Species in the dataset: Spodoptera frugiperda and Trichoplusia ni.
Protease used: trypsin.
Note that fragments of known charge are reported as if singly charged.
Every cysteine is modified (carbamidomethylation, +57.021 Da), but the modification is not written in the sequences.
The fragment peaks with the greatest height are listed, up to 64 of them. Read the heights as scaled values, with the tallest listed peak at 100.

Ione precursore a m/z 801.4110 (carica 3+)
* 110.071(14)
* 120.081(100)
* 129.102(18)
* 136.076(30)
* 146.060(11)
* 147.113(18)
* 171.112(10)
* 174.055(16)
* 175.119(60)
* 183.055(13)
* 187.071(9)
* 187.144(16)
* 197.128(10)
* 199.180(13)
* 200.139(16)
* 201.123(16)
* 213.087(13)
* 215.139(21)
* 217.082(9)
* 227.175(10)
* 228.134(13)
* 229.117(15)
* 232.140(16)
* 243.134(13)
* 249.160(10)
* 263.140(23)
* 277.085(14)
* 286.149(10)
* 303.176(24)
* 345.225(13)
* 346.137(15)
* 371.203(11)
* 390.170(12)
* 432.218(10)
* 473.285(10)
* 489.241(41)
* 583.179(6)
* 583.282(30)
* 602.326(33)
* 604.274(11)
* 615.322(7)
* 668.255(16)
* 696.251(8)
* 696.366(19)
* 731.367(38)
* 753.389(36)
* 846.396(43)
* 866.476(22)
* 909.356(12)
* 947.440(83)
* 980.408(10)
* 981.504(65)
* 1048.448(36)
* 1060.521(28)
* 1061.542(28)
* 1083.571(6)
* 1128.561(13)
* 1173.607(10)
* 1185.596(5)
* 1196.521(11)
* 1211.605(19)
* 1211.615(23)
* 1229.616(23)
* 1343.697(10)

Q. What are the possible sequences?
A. RDVPDLGLDFTLLTDELGEQR - 99%

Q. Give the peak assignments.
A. 175.119: y1 | 303.176: y2 | 432.218: y3 | 489.241: y4 | 602.326: y5 | 731.367: y6 | 846.396: y7 | 947.440: y8 | 1060.521: y9 | 1173.607: y10 | 371.203: b3 | 583.282: b5 | 696.366: b6 | 753.389: b7 | 866.476: b8 | 981.504: b9 | 1128.561: b10 | 1229.616: b11 | 286.149: y2-NH3 | 1211.605: b11-H2O | 171.112: LG internal | 187.071: GE internal | 187.144: TL-CO internal | 197.128: VP internal | 199.180: LL-CO internal | 201.123: DL-CO internal | 213.087: PD internal | 215.139: TL internal | 217.082: TD internal | 227.175: LL internal | 229.117: DL internal | 243.134: EL internal | 120.081: F immonium

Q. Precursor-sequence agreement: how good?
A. The m/z calculates to 801.4114, so the error is -0.6 ppm.

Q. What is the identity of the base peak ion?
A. mz=120.081; ion=F immonium; description=the immonium ion of phenylalanine

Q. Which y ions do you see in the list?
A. y1, y2, y3, y4, y5, y6, y7, y8, y9 and y10.